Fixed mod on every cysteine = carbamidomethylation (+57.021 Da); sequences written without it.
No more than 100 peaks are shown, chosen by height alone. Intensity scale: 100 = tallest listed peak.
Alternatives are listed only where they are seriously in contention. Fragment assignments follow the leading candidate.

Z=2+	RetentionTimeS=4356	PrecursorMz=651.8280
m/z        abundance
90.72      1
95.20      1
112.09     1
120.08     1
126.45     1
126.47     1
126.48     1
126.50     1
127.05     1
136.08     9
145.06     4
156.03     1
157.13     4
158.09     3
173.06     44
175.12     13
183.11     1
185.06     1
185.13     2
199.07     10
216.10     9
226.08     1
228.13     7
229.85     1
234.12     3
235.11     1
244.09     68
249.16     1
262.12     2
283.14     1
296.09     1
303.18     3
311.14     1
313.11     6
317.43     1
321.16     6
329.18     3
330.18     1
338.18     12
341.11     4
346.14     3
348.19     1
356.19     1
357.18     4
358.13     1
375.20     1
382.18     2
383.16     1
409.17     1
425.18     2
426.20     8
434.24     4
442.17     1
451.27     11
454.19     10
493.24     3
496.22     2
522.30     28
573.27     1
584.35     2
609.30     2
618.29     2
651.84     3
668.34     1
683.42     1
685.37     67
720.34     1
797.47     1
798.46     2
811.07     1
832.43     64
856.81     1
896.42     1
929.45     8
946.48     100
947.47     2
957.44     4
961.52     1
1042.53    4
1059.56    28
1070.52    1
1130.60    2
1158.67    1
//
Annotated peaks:
- y1+ +R, 175.12
- y2+ +Y, 338.18
- y3+ +L, 451.27
- y4+ +A, 522.30
- y5+ +Y, 685.37
- y6+ +F, 832.43
- y7+ +N, 946.48
- y8+ +L, 1059.56
- y9+ +A, 1130.60
- b2+ +DG, 173.06
- b3+ +A, 244.09
- b4+ +L, 357.18
- b6+ +NF, 618.29
- y1-NH3+, 158.09
- y2-NH3+, 321.16
- y3-NH3+, 434.24
- y5-NH3+, 668.34
- y7-NH3+, 929.45
- y8-NH3+, 1042.53
- b3-H2O+, 226.08
- b5-NH3+, 454.19
- b9-H2O+, 947.47
- a2+, 145.06
- a3+, 216.10
- a4+, 329.18
- int. AL-CO, 157.13
- int. AL, 185.13
- int. LN, 228.13
- int. NF-CO, 234.12
- int. YA, 235.11
- int. NF, 262.12
- int. FY-CO, 283.14
- int. FY, 311.14
- int. GALN, 356.19
- int. LNF, 375.20
- int. FYA, 382.18
- int. NFY, 425.18
- int. NFYA, 496.22
- immonium R-NH3, 112.09
- immonium F, 120.08
- immonium Y, 136.08
Peptide matches: {"DGALNFYALYR": "99%"}
Chemical formula: C61H87N15O17
Monoisotopic mass: 1301.6404 Da
Precursor mass error: +0.8 ppm
Share of listed intensity explained: 87%
Backbone bonds with an ion: 9 of 10
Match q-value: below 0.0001
Residues whose order the peaks leave open: D1-G2

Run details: Sample source (organism): Sordaria macrospora. Recorded for this sample: strain: R19027 (wild type); genotype: wild type; genome: PRJNA391581; material: mycelium; time: 7 days; medium: BMM liquid medium; method: trypsin digestion, pH 8. Digested with trypsin.